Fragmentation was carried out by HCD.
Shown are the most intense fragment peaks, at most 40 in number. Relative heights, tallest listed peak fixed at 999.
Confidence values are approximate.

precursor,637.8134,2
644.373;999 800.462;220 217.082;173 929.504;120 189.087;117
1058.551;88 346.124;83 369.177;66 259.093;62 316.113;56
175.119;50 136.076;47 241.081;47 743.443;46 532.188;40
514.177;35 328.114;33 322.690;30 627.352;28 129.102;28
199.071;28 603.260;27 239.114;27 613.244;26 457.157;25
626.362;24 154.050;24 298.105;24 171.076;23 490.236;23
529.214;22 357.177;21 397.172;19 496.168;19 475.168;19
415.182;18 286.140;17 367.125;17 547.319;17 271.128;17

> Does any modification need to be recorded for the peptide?
Nope.

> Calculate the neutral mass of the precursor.
1273.612 Da = 2 × (m/z − 1.00728).

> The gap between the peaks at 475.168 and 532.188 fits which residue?
Spacing 57.020 -> glycine (G), residue mass 57.021.

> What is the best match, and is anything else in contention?
SEEEGVPSTAIR
Probability: 99%

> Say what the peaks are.
644.373 y6; 800.462 y8; 217.082 b2; 929.504 y9; 189.087 a2; 1058.551 y10; 346.124 b3; 259.093 EE internal; 316.113 EEG internal; 175.119 y1; 241.081 EE-H2O internal; 743.443 y7; 532.188 b5; 514.177 b5-H2O; 328.114 b3-H2O; 322.690 y6++; 627.352 y6-NH3; 199.071 b2-H2O; 613.244 b6-H2O; 457.157 b4-H2O; 626.362 y6-H2O; 298.105 EEG-H2O internal; 357.177 PSTA internal; 475.168 b4; 415.182 EEGV internal; 286.140 EGV internal; 547.319 y5

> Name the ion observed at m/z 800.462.
The peak at m/z 800.462 is y8: the last 8 residues (GVPSTAIR), charge 1+.

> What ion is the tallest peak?
Identity of m/z 644.373: y6 - the last 6 residues (PSTAIR), charge 1+.